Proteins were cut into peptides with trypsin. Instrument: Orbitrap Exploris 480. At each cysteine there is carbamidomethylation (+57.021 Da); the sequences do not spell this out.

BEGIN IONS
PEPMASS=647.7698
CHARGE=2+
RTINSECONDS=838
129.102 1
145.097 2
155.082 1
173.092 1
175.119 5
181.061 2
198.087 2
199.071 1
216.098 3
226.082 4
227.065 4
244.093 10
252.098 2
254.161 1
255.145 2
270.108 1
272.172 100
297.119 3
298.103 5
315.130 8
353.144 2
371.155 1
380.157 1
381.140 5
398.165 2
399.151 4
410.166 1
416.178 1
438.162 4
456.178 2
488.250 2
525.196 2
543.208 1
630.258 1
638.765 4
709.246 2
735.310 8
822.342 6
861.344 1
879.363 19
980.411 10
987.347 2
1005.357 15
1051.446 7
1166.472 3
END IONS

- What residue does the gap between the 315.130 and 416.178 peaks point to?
  The peaks are 101.048 apart, matching threonine (T) with residue mass 101.048.

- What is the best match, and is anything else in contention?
  QDATGSSCTDPR
Posterior probability: 99%

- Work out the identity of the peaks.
  175.119 is y1, 272.172 is y2, 488.250 is y4, 735.310 is y6, 822.342 is y7, 879.363 is y8, 980.411 is y9, 1051.446 is y10, 1166.472 is y11, 244.093 is b2, 315.130 is b3, 416.178 is b4, 254.161 is y2-H2O, 255.145 is y2-NH3, 226.082 is b2-H2O, 227.065 is b2-NH3, 297.119 is b3-H2O, 298.103 is b3-NH3, 398.165 is b4-H2O, 399.151 is b4-NH3, 456.178 is b5-NH3, 543.208 is b6-NH3, 1005.357 is b10-H2O, 216.098 is a2, 638.765 is prec-H2O 2+, 145.097 is int(AT-CO), 155.082 is int(AT-H2O), 173.092 is int(AT)

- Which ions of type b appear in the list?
  b2, b3 and b4.

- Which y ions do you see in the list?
  y1, y2, y4, y6, y7, y8, y9, y10 and y11.

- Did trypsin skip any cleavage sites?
  No, none.